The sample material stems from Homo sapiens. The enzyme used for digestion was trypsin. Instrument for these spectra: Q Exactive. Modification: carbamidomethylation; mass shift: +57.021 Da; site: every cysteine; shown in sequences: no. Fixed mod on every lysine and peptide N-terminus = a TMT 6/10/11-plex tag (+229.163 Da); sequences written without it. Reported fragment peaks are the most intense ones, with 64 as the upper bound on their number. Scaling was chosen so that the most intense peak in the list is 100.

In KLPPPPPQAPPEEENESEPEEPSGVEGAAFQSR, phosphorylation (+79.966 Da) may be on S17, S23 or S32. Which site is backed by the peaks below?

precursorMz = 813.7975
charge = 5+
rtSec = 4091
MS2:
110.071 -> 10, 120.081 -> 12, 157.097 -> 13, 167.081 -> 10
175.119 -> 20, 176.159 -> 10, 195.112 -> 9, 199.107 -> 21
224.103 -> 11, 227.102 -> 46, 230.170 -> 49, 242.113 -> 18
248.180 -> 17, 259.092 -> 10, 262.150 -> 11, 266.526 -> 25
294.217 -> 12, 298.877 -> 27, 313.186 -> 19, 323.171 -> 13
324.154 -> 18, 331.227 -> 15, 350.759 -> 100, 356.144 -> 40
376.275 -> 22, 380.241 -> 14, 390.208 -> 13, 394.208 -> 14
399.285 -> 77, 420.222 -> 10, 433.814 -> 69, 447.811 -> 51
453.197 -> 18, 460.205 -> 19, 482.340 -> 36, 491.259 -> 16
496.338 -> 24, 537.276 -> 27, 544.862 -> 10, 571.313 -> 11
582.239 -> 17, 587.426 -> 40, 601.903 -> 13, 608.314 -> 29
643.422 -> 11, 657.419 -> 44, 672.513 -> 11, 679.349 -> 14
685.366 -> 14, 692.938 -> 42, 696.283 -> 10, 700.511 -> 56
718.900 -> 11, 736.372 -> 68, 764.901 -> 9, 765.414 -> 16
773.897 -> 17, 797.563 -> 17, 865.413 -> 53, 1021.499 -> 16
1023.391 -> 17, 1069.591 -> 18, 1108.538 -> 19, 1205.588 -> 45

The site turns out to be S17: KLPPPPPQAPPEEENES[Phospho]EPEEPSGVEGAAFQSR. Putting the modification on S17 matches y11 at 1108.538 and y12 at 1205.588; putting it on S23 does not. S17 fits y7 at 736.372, y8 at 865.413 and y12 at 1205.588; the alternative, S32, fails to.

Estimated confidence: 0.99
Fragment matches: 120.081: imm(F), 157.097: int GV, 175.119: y1, 195.112: int PP, 199.107: int PE-CO, 224.103: int PSG-H2O, 227.102: int PE, 230.170: tag ion, 242.113: int PSG, 259.092: int EE, 262.150: y2, 294.217: b1^2, 323.171: int PPQ, 324.154: int PPE, 350.759: b2^2, 356.144: int PEE, 390.208: y3, 394.208: int PPQA, 399.285: b3^2, 420.222: int PPPQ, 447.811: b4^2, 453.197: int PPEE, 491.259: int PPPQA, 496.338: b5^2, 537.276: y4, 544.862: b6^2, 582.239: int PPEEE, 587.426: b1, 608.314: y5, 657.419: b8^2, 672.513: a2, 679.349: y6, 692.938: b9^2, 696.283: int PPEEEN, 700.511: b2, 736.372: y7, 797.563: b3, 865.413: y8, 1021.499: y10, 1108.538: y11, 1205.588: y12